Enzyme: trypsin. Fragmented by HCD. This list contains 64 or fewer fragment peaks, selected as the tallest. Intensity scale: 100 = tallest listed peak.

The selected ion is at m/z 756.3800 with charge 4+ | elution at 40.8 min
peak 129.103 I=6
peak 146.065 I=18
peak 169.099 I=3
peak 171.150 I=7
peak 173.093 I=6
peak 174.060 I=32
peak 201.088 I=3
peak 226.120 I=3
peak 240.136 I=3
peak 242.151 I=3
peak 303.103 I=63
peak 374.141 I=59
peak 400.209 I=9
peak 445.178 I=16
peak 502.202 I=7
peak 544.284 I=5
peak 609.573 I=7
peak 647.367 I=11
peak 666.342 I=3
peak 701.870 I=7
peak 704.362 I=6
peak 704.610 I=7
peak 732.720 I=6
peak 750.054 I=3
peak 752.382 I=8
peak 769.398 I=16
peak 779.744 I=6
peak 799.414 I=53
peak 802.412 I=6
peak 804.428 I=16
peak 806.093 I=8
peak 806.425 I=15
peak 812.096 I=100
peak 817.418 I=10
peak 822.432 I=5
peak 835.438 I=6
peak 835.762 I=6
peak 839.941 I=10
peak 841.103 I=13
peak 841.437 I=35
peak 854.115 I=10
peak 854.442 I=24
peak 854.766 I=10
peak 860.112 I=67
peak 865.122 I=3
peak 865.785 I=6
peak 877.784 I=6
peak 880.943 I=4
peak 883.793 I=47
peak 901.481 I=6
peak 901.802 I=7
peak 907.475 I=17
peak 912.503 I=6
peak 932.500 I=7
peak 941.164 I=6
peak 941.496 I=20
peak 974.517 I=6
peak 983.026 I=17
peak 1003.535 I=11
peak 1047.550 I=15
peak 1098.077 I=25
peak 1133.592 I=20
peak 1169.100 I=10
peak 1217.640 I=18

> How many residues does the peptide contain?
Residue count: 28.

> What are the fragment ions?
y1-H2O 129.103, a1 146.065, internal-PA 169.099, internal-AT 173.093, b1 174.060, internal-EA 201.088, internal-PAA 240.136, b2 303.103, b3 374.141, b4 445.178, b5 502.202, y5 647.367, y12^2+ 701.870, y21^3+ 779.744, y22^3+ 812.096, y14^2+ 839.941, y23^3+ 841.103, y7-H2O 841.437, y24^3+ 860.112, y25^3+ 883.793, y26^3+ 907.475, y16^2+ 932.500, y17-NH3^2+ 974.517, y17^2+ 983.026, y18^2+ 1047.550, y19^2+ 1098.077, y20^2+ 1133.592, y21^2+ 1169.100, y22^2+ 1217.640

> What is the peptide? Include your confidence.
(ac)-MEAAGSPAATETGKYIASTQRPDGTWRK, probability 99%